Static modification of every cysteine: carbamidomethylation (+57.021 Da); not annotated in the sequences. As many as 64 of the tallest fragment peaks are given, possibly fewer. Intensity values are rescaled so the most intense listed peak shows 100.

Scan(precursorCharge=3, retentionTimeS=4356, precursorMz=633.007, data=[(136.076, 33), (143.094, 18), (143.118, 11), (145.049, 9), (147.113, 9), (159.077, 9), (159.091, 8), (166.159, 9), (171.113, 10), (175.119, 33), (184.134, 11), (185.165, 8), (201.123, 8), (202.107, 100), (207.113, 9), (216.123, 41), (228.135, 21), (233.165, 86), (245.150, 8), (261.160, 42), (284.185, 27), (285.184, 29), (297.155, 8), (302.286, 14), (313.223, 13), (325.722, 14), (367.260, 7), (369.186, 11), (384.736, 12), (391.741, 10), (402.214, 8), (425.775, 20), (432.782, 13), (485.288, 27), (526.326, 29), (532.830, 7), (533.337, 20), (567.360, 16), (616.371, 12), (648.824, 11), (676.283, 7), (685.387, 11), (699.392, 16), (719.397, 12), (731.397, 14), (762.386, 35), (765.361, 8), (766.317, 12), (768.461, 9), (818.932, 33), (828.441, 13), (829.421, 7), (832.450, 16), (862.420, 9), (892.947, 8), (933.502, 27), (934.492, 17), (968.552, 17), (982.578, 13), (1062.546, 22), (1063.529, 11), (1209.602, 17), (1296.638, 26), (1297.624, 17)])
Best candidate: IFIGGLSFETTDEALKR
Confidence: firm, 99%
Modifications: none; Molecular formula: C86H137N21O27; Monoisotopic mass: 1895.9993 Da; Explained intensity: 35%; Backbone bonds with an ion: 10 of 16; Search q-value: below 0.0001; Protein match: RRM domain-containing protein (Esi_0058_0029, D7G4R7); Location: 11-27; Order not fixed by the main ion series: I1-F2, G4-L6, E13-K16
Peak assignments: 175.12 y1, 228.14 int. IGG, 233.17 a2, 261.16 b2, 313.22 int. ALK, 616.37 y5, 648.82 y11^2, 731.40 y6, 762.39 y14^2, 818.93 y15^2, 832.45 y7, 933.50 y8, 1062.55 y9, 1209.60 y10, 1296.64 y11

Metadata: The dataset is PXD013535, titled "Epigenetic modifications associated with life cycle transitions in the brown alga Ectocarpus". The sample derives from Ectocarpus siliculosus. Sample details: strain: Ec32; material: histones from isolated nuclei; extract: acid-extracted histones, SDS-PAGE gel band, protease digest. For digestion, trypsin was used. Acquisition: HCD on Q Exactive HF-X.